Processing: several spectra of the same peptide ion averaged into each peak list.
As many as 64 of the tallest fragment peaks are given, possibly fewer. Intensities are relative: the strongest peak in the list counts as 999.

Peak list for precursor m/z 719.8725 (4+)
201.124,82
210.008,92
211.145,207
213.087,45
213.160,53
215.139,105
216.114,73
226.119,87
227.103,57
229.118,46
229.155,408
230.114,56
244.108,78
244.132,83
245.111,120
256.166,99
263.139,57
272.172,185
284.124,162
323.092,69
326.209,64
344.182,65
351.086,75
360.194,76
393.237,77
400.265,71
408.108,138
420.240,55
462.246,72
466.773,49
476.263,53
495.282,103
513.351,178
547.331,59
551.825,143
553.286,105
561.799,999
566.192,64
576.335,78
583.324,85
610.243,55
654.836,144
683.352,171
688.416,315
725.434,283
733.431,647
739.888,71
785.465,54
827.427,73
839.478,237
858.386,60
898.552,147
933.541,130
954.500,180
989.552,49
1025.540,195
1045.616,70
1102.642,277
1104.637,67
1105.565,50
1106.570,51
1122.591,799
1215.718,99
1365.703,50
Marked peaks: y2 at 272.172 | y3 at 400.265 | y4 at 513.351 | y6 at 725.434 | y7 at 839.478 | y7²⁺ at 420.240 | y8 at 954.500 | y9 at 1025.540 | y10 at 1122.591 | y10²⁺ at 561.799 | y11²⁺ at 654.836 | y12 at 1365.703 | y12²⁺ at 683.352 | y13²⁺ at 739.888 | b2 at 211.145 | b4 at 476.263 | b6 at 688.416 | b7 at 785.465 | b7²⁺ at 393.237 | b8 at 898.552 | b9 at 1045.616 | b10 at 1102.642 | b10²⁺ at 551.825 | b11 at 1215.718 | y10-NH3 at 1105.565 | y10-NH3²⁺ at 553.286 | internal DL-CO at 201.124 | internal PD at 213.087 | internal VL at 213.160 | internal GW-CO at 216.114 | internal PQ at 226.119 | internal DL at 229.118 | internal GW at 244.108 | internal PAD at 284.124 | internal PQHV at 462.246 | internal PADNPD at 610.243 | y10-NH3 isotope at 1106.570
Candidates:
* LPQHVLPLFGLC(ph)LGWPADNPDLKPR: 0.99
PTMs: phosphorylation on C12; Elemental formula: C131H203N34O35PS; Bonds covered: 19 of 24; From protein: Oxygen-insensitive NADPH nitroreductase (nfsA, P17117); Position in protein: 145-169; Species: Escherichia coli; Order taken from the database: L1-P2, Q3-H4, V5-L6, P20-D21, P24-R25

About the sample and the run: Taxon: Escherichia coli. Fragmentation mode: HCD.